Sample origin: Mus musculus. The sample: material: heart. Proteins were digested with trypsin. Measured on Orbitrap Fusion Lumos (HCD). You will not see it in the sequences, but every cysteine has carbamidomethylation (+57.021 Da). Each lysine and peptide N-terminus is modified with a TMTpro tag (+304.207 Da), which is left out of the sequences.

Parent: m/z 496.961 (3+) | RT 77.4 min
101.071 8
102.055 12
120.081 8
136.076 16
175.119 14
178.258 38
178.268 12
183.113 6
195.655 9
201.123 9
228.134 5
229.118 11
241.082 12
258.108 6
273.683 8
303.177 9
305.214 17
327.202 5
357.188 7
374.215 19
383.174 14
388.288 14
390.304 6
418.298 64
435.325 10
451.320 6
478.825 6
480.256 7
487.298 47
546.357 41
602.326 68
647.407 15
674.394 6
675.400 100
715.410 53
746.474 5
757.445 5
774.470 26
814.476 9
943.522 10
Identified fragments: immonium Q (101.07); immonium E (102.06); y1 (175.12); int EV-CO (201.12); int EV (229.12); int QE (258.11); y2 (303.18); tag ion (305.21); y3-NH3 (357.19); y3 (374.22); a1 (390.30); b1 (418.30); y4 (487.30); b2 (546.36); y5 (602.33); a3 (647.41); b3 (675.40); y6 (715.41); a4 (746.47); b4-NH3 (757.45); b4 (774.47); y7 (814.48); y8 (943.52)
Candidate: IQEVIDLAQR (prob. 99%)
Molecular formula: C59[13C]7H114N16[15N]2O20
Theoretical neutral mass: 1487.8632 Da
Bonds covered: 9 of 9
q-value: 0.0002
Source protein: Coiled-coil domain-containing protein 141 (Ccdc141, E9Q8Q6)
Taxon: Mus musculus
Neutral mass: 1487.861 Da